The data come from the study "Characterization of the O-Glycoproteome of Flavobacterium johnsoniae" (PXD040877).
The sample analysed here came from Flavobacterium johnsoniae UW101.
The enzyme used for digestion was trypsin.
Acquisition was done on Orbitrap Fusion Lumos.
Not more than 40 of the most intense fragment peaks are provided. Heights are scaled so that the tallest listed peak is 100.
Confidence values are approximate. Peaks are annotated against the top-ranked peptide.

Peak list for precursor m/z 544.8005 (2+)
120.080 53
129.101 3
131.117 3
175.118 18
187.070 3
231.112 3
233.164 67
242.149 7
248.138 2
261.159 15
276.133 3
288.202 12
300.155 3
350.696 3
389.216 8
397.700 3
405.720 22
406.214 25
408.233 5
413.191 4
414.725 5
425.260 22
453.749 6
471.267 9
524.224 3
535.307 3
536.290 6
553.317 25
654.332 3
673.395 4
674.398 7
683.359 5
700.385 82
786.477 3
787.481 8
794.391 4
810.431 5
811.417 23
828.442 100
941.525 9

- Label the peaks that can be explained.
    175.118 y1
  288.202 y2
  425.260 y3
  553.317 y4
  700.385 y5
  350.696 y5++
  828.442 y6
  414.725 y6++
  941.525 y7
  471.267 y7++
  261.159 b2
  389.216 b3
  536.290 b4
  408.233 y3-NH3
  535.307 y4-H2O
  683.359 y5-NH3
  811.417 y6-NH3
  406.214 y6-NH3++
  233.164 a2
  242.149 int LQ
  248.138 int QF-CO
  276.133 int QF
  413.191 int FQH
  120.080 Imm-F

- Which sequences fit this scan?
  FLQFQHIR, probability 99%